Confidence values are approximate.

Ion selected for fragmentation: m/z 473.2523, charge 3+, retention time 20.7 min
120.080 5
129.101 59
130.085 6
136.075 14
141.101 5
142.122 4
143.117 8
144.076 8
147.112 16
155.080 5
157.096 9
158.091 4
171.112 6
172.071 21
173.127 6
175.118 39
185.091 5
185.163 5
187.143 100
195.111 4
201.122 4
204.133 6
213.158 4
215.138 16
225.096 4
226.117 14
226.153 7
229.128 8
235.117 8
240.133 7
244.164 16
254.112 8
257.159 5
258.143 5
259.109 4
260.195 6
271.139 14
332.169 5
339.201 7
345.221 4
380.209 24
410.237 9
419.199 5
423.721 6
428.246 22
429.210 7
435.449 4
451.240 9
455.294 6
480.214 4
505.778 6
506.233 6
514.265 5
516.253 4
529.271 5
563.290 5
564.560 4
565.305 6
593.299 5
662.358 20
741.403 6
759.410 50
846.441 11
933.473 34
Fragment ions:
ion	m/z
y1	147.112
y2	244.164
y4	428.246
y5	565.305
y6	662.358
y7	759.410
y7²⁺	380.209
y8	846.441
y8²⁺	423.721
y9	933.473
b2	215.138
y1-H2O	129.101
y1-NH3	130.085
y2-H2O	226.153
y3-H2O²⁺	157.096
y4-H2O	410.237
y7-H2O	741.403
y12-H2O²⁺	593.299
a2	187.143
int NG-CO	144.076
int NG	172.071
int SP	185.091
int PP	195.111
int PH	235.117
int NGV	271.139
int PPH	332.169
int SPPH	419.199
int PPHPS	516.253
Top candidate: TLNGVSSPPHPSPK (confidence 0.99)
Molecular formula: C62H100N18O20; Theoretical neutral mass: 1416.7361 Da; Error: -0.7 ppm; From protein: Protein phosphatase 1 regulatory subunit 12C (PPP1R12C, Q9BZL4); Residues: 393-406; Order taken from the database: T1-L2, N3-V5, P11-S12

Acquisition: Organism(s): Homo sapiens. Recorded for this sample: clinical group: histologically normal; time: fetal; material: testis; extract: basic reversed-phase peptide fractionation; method: basic reversed-phase fractionation, LTQ Orbitrap Elite; fraction: 24. Protease: trypsin. Fragmentation: HCD.